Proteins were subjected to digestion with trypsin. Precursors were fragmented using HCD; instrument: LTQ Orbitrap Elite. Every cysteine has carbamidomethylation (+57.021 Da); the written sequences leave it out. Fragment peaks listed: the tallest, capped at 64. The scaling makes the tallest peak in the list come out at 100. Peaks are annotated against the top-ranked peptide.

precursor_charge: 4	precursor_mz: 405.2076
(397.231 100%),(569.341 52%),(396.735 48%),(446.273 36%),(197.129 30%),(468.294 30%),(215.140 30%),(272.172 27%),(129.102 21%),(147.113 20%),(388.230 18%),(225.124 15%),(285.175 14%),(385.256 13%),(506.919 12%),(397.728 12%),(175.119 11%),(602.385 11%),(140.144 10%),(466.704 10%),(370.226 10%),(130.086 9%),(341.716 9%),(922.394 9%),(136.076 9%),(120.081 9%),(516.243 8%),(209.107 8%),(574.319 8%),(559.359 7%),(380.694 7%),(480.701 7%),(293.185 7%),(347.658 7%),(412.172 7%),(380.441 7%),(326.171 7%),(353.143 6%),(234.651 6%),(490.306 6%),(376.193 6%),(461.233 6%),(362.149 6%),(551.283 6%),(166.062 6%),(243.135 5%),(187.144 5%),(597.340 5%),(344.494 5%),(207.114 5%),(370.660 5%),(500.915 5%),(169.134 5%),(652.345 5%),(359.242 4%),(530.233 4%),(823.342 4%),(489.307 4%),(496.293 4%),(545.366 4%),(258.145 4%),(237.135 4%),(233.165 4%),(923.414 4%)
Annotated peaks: 175.119 y1+ +R | 359.242 y3+ +AL | 446.273 y4+ +S | 559.359 y5+ +I | 461.233 y12+++ | 506.919 y13+++ +H | 380.441 y13++++ | 237.135 b2+ +VH | 922.394 b8+ | 530.233 b9++ +H | 380.694 y13++++ isotope
ID: VHDRPSDDHISALR
Assignment confidence: high, 90%
Mods: none
Chemical formula: C67H108N24O23
Monoisotopic mass: 1616.8019 Da
Error: -0.4 ppm
Explained intensity: 14%
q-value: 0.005
Neutral mass: 1616.801 Da
Stretches of unproven order: D3-D8, A12-L13